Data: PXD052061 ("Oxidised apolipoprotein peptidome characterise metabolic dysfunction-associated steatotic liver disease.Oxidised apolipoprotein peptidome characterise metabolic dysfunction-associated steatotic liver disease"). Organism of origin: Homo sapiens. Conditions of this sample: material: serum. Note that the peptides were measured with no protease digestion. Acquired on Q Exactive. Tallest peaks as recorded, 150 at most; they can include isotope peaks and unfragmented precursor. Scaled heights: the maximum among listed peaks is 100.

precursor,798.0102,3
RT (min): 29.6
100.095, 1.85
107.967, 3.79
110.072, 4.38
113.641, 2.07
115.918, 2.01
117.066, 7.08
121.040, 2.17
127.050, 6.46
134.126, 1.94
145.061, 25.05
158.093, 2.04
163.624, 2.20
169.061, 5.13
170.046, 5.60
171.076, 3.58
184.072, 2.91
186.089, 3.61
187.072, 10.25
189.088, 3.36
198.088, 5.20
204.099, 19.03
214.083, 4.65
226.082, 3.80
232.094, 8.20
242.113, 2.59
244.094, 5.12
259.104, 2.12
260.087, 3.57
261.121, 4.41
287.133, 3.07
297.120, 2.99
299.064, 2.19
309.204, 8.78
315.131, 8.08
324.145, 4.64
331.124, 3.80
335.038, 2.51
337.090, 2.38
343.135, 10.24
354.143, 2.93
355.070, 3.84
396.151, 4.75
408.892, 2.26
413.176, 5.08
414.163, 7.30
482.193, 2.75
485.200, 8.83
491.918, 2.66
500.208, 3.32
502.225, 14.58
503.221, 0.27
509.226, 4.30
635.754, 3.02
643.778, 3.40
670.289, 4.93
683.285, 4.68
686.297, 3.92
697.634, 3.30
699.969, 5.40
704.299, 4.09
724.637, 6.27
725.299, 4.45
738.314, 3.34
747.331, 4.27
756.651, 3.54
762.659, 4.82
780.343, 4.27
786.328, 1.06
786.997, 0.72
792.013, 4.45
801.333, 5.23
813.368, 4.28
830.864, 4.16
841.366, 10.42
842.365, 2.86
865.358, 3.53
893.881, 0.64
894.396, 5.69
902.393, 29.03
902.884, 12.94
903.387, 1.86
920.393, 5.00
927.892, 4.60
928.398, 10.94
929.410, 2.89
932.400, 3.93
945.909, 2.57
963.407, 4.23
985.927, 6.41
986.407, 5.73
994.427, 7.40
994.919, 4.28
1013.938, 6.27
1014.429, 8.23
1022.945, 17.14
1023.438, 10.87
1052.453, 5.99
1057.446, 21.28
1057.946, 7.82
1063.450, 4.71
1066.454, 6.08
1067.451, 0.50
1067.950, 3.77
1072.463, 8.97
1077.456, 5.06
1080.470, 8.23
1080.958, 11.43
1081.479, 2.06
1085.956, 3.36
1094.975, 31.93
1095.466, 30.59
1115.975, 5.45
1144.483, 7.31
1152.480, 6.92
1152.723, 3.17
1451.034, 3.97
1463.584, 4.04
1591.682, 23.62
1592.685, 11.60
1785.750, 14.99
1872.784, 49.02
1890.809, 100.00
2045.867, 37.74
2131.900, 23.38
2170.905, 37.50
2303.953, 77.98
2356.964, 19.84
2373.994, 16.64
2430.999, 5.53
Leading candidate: SGSTGQWHSESGSFRPDSPGSGNA, probability 99%
Molecular formula: C98H142N32O39
Monoisotopic mass: 2391.0112 Da
Backbone bonds with an ion: 14 of 23
Protein match: Fibrinogen alpha chain (FGA, P02671)
Precursor neutral mass: 2391.009 Da
Stretches of unproven order: S1-G2, T4-W7, G12-R15, P16-D17, N23-A24
Peak identities:
- 204.10: y2
- 261.12: y3
- 502.23: y6
- 801.33: y9
- 1080.96: y21²⁺
- 145.06: b2
- 232.09: b3
- 704.30: b7
- 841.37: b8
- 928.40: b9
- 1057.45: b10
- 1144.48: b11
- 1591.68: b15
- 902.39: b17²⁺
- 1890.81: b18
- 945.91: b18²⁺
- 994.43: b19²⁺
- 1022.95: b20²⁺
- 2131.90: b21
- 1066.45: b21²⁺
- 1094.98: b22²⁺
- 186.09: y2-H2O
- 187.07: y2-NH3
- 244.09: y3-NH3
- 331.12: y4-NH3
- 485.20: y6-NH3
- 1072.46: y21-NH3²⁺
- 1115.98: y22-NH3²⁺
- 127.05: b2-H2O
- 214.08: b3-H2O
- 315.13: b4-H2O
- 500.21: b6-H2O
- 686.30: b7-H2O
- 635.75: b13-H2O²⁺
- 1785.75: b17-H2O
- 893.88: b17-NH3²⁺
- 1872.78: b18-H2O
- 985.93: b19-NH3²⁺
- 1013.94: b20-H2O²⁺
- 2170.91: b22-H2O
- 1085.96: b22-H2O²⁺
- 117.07: a2
- 813.37: a8
- 792.01: precursor-H2O³⁺
- 171.08: int ST-H2O
- 189.09: int ST
- 242.11: int SPG
- 259.10: int SGN
- 324.15: int WH
- 354.14: int HSE
- 509.23: int GQWH
- 110.07: Imm-H
- 842.37: b8 iso1
- 929.41: b9 iso1
- 1023.44: b20²⁺ iso1
- 1592.69: b15 iso1